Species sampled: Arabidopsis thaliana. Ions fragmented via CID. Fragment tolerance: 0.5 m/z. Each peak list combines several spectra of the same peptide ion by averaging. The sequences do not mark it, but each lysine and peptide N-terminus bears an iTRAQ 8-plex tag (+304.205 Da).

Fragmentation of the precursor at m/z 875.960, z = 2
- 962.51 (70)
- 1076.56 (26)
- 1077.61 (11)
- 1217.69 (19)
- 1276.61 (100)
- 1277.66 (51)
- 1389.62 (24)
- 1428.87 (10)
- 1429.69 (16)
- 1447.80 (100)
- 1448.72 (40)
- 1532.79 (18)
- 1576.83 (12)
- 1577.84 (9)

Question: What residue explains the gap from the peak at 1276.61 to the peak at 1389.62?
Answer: The spacing of 113.01 matches leucine or isoleucine (L/I), whose residue mass is 113.08.

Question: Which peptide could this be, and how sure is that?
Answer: GILSDAENLTEER (99%)

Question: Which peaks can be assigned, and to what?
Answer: 1076.56 y9, 1276.61 y11, 1389.62 y12, 1217.69 b9, 1447.80 b11, 1576.83 b12, 1429.69 b11-18, 1077.61 y9+i, 1277.66 y11+i, 1448.72 b11+i, 1577.84 b12+i

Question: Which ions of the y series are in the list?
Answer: y9, y11 and y12.